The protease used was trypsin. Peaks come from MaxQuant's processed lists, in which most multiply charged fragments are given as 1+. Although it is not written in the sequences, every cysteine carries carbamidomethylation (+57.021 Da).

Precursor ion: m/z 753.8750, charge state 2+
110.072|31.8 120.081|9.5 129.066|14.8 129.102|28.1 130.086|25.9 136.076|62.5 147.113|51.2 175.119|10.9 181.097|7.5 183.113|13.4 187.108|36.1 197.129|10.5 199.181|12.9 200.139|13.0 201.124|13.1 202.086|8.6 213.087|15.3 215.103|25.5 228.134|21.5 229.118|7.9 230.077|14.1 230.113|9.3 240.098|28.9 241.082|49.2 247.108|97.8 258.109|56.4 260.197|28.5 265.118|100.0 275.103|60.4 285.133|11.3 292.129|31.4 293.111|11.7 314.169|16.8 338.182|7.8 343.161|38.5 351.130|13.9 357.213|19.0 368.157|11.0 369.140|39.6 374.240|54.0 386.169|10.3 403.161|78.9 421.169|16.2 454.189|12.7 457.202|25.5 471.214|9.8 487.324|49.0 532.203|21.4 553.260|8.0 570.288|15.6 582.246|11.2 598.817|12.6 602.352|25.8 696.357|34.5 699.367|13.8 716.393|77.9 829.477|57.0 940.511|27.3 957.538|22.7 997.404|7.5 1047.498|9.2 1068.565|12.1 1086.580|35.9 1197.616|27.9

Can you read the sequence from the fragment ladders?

Precursor m/z 753.8750, charge 2+, neutral mass 1505.735 Da.

y ions: C-terminus first, starting mass water plus a proton (19.018):
y1 147.113: +128.095 = K
y2 260.197: +113.084 = L/I
y3 374.240: +114.043 = N
y4 487.324: +113.084 = L/I
y5 602.352: +115.028 = D
y6 716.393: +114.041 = N
y7 829.477: +113.084 = L/I
y8 957.538: +128.061 = Q
y9 1086.580: +129.042 = E
Spacing between the final y ion and MH+: 420.16 = an open gap

b series (read from the N-terminus; start 1.007, a proton):
b2 293.111: +292.104 = possibly E + Y (order not shown)
b3 421.169: +128.058 = Q

Reading, N- to C-terminus: <292.104>QEQLNDLNLK (unresolved stretches are given as masses). I and L are not distinguished.

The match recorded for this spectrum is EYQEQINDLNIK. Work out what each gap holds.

Gap 292.104 -> EY (292.106)
Calculated mass 1505.736 Da; observed 1505.735 Da.

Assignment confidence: high
Ion assignments: {"265.118": "a2", "403.161": "b3-H2O", "716.393": "y6", "136.076": "immonium Y", "275.103": "b2-H2O", "829.477": "y7", "258.109": "internal QE", "374.240": "y3", "147.113": "y1", "487.324": "y4", "343.161": "internal IND", "1086.580": "y9", "292.129": "internal YQ", "240.098": "internal QE-H2O", "260.197": "y2", "129.102": "y1-H2O", "1197.616": "y10-NH3", "940.511": "y8-NH3", "130.086": "y1-NH3", "602.352": "y5", "457.202": "internal NDLN", "957.538": "y8", "228.134": "internal IN", "532.203": "b4-H2O", "357.213": "y3-NH3", "421.169": "b3", "230.077": "internal ND", "699.367": "y6-NH3", "201.124": "internal DL-CO", "200.139": "internal IN-CO", "598.817": "y10-H2O++", "1068.565": "y9-H2O", "293.111": "b2", "368.157": "internal QEQ-H2O", "386.169": "internal QEQ", "230.113": "internal QE-CO", "229.118": "internal DL"}